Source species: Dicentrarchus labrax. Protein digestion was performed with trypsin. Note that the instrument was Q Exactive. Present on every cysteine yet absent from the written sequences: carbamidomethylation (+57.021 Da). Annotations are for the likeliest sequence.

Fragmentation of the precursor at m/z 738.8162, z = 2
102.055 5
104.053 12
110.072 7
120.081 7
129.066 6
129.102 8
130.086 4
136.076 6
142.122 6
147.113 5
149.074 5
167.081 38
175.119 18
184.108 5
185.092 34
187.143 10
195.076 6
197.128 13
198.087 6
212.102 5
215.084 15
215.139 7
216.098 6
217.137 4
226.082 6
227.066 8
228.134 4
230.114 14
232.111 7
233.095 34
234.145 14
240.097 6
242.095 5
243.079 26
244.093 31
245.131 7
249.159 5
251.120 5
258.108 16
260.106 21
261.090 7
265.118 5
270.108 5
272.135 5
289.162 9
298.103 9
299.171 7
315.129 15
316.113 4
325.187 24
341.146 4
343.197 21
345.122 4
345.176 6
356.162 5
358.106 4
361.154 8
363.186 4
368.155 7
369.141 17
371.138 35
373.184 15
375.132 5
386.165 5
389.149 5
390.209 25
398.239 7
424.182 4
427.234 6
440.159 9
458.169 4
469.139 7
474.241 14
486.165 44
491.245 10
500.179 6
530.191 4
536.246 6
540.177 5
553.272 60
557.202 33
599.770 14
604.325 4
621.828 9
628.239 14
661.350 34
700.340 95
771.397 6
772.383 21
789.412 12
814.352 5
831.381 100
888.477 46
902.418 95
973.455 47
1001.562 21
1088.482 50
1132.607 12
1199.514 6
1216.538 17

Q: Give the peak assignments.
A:
  175.119 y1
  289.162 y2
  390.209 y3
  553.272 y4
  700.340 y5
  831.381 y6
  902.418 y7
  973.455 y8
  1088.482 y9
  1216.538 y10
  261.090 b2
  389.149 b3
  272.135 y2-NH3
  373.184 y3-NH3
  536.246 y4-NH3
  814.352 y6-NH3
  1199.514 y10-NH3
  599.770 y10-H2O++
  243.079 b2-H2O
  371.138 b3-H2O
  486.165 b4-H2O
  557.202 b5-H2O
  628.239 b6-H2O
  102.055 a1
  233.095 a2
  361.154 a3
  198.087 int TN-H2O
  216.098 int TN
  232.111 int MQ-CO
  244.093 int QD
  258.108 int DAA
  260.106 int MQ
  265.118 int YT
  315.129 int QDA
  375.132 int MQD
  386.165 int QDAA
  104.053 imm M
  120.081 imm F
  136.076 imm Y

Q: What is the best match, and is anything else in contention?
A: EMQDAAMFYTNR
Match confidence: 0.99
Also possible: -
Probably co-isolated: LTQMIVQGLQESK (2+), giving y1 147.113, b2 215.139, y2 234.145, b3 343.197, y3 363.186, b4 474.241, y4 491.245, y5 604.325, y6 661.350, y7 789.412, y8 888.477, y9 1001.562, y10 1132.607